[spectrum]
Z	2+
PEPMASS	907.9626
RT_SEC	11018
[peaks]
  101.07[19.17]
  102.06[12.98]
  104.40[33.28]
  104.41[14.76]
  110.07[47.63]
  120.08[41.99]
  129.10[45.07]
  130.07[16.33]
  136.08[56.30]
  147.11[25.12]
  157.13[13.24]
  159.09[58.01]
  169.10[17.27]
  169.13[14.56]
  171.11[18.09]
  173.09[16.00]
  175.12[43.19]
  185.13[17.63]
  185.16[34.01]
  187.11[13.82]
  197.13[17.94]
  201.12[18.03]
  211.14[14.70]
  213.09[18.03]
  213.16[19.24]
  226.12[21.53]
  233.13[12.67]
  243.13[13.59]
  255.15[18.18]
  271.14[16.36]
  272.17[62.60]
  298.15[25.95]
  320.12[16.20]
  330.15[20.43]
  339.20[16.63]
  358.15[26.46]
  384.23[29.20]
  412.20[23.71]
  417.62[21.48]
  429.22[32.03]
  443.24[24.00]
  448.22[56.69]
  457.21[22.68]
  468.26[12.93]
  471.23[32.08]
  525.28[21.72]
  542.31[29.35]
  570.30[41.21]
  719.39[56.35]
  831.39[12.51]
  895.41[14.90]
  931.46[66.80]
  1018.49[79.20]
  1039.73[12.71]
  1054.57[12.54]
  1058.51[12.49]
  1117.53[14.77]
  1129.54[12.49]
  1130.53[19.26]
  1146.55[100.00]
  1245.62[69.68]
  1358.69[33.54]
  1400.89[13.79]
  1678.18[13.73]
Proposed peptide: VGGGWLVQSPDAYNVPR - 99%
Precursor error: -0.3 ppm
Share of listed intensity explained: 52%
Stretches of unproven order: V1-G4, P10-D11, A12-V15
Interpreted peaks: 101.07 imm(Q), 129.10 a2, 136.08 imm(Y), 159.09 imm(W), 169.13 VP-CO internal, 175.12 y1, 185.16 LV-CO internal, 197.13 VP internal, 213.09 PD internal, 213.16 LV internal, 255.15 y2-NH3, 271.14 b4, 272.17 y2, 358.15 GGGW internal, 468.26 y4-NH3, 542.31 a6, 570.30 b6, 719.39 y6, 931.46 y8, 1018.49 y9, 1146.55 y10, 1245.62 y11, 1358.69 y12

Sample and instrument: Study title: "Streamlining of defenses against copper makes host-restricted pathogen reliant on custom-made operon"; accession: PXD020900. The sample is from Bordetella bronchiseptica. French press lysis; ultracentrifugation into soluble and insoluble fractions; short SDS-PAGE stacking, one gel slice per sample, in-gel trypsin digestion; nanoLC C18 500 mm, 170 min gradient; Q Exactive HCD top-15 DDA. Sample details: material: cells; medium: Stainer-Scholte medium. enzyme=trypsin. MS used: Q Exactive.